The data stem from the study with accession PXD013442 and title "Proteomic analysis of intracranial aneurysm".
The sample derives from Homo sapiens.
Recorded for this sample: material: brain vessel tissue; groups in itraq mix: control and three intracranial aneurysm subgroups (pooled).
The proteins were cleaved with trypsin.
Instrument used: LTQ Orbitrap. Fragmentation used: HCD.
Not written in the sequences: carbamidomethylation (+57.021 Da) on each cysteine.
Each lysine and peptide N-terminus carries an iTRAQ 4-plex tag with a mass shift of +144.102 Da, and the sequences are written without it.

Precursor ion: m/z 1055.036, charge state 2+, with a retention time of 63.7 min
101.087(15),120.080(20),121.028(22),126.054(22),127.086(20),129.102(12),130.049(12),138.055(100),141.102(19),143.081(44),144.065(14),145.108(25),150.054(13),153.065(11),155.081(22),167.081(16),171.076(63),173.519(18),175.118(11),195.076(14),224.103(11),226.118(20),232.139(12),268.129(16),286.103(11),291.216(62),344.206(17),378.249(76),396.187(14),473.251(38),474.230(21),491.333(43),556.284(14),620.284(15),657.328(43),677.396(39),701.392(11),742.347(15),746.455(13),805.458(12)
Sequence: QAEM(ox)EGAVQSIQGELSK (99%)
Modifications: oxidation on M4
Chemical formula: C82[13C]6H149N23[15N]2O32S
Share of listed intensity explained: 36%
Bonds covered: 8 of 16
Species: Homo sapiens
Neutral mass: 2108.057 Da
Residues whose order the peaks leave open: Q1-A2, E5-I11, G13-E14
Matched peaks:
* 145.108 = intact tag
* 291.216 = y1
* 344.206 = b2
* 378.249 = y2
* 473.251 = b3
* 491.333 = y3
* 556.284 = b4-CH4SO
* 620.284 = b4
* 677.396 = y5
* 742.347 = b6-CH4SO
* 805.458 = y6